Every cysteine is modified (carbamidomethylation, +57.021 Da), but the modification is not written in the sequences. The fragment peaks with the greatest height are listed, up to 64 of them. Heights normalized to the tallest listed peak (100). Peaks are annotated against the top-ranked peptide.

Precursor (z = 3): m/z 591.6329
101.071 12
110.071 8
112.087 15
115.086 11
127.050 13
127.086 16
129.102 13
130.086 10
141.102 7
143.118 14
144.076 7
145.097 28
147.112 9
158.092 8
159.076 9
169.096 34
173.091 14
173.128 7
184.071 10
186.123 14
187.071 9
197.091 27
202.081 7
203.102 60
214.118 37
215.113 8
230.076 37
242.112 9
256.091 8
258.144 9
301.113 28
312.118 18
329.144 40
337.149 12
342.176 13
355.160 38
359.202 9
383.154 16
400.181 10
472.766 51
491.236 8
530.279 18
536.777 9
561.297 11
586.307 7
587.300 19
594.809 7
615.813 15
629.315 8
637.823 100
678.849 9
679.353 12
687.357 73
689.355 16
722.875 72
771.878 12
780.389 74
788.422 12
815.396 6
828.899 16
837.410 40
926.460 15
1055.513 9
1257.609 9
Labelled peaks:
- 203.102: y2
- 359.202: y3
- 561.297: y5
- 689.355: y6
- 788.422: y7
- 472.766: y8++
- 530.279: y9++
- 587.300: y10++
- 637.823: y11++
- 687.357: y12++
- 722.875: y13++
- 780.389: y14++
- 837.410: y15++
- 214.118: b2
- 329.144: b3
- 400.181: b4
- 342.176: y3-NH3
- 1257.609: y11-NH3
- 629.315: y11-NH3++
- 678.849: y12-NH3++
- 771.878: y14-NH3++
- 828.899: y15-NH3++
- 197.091: b2-NH3
- 312.118: b3-NH3
- 383.154: b4-NH3
- 186.123: a2
- 159.076: internal DA-CO
- 187.071: internal DA
- 202.081: internal ND-CO
- 230.076: internal ND
- 301.113: internal NDA
- 101.071: immonium Q
- 112.087: immonium R-NH3
- 679.353: y12-NH3++ 13C
Candidate sequences:
- VNDAVTNDRVQTTRPS, probability 99%
Modifications: none; Molecular formula: C71H121N25O28; Calculated mass: 1771.8813 Da; Mass error: -2.5 ppm; Matched intensity: 71%; Neutral mass: 1771.877 Da

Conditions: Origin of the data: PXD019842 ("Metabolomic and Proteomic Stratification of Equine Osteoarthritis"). Organism of origin: Equus caballus. Sample conditions: material: synovial fluid; extract: ProteoMiner depleted. The enzyme used for digestion was trypsin. Recorded on Q Exactive.